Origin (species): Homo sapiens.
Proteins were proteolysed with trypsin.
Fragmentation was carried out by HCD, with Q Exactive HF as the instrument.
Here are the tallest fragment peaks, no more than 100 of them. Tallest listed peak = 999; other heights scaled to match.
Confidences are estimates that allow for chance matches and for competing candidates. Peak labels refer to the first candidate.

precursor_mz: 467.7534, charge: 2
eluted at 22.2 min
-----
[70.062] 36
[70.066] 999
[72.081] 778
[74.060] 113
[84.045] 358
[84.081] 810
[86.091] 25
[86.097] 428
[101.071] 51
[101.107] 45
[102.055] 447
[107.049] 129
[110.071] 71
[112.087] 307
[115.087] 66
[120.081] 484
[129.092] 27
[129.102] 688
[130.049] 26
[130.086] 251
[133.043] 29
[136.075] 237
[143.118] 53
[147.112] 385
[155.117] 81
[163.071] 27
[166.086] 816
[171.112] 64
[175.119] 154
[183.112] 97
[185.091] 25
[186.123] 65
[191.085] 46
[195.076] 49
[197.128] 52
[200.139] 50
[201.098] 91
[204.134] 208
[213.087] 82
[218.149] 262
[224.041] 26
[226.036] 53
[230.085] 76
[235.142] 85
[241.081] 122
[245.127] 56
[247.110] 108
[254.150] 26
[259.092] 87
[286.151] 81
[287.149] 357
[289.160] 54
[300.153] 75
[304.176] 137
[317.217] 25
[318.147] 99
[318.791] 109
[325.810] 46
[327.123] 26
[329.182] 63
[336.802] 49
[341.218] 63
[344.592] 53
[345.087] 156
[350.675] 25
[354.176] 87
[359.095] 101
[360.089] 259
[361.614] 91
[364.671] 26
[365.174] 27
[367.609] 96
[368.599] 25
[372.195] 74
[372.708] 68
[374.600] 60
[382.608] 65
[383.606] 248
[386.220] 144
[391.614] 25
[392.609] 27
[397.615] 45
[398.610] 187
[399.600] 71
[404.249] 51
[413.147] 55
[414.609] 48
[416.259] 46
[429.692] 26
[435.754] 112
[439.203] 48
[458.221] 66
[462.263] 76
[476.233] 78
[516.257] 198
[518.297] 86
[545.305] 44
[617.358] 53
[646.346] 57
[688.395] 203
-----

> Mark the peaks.
72.081 → Imm-V
84.081 → Imm-K-NH3
86.097 → Imm-L/I
101.107 → Imm-K
129.102 → y1-H2O
130.086 → y1-NH3
147.112 → y1
183.112 → b2-CH4SO
186.123 → y2-H2O
204.134 → y2
247.110 → b2
254.150 → b3-CH4SO
317.217 → y3
318.147 → b3
404.249 → y4
435.754 → precursor-CH4SO++
518.297 → y5
617.358 → y6
688.395 → y7

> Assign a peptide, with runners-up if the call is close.
VM[Oxidation]AVNSIGK [99%]

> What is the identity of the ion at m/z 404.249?
Peak at m/z 404.249, assigned y4: the last 4 residues (SIGK), charge 1+.

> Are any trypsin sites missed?
Zero missed sites.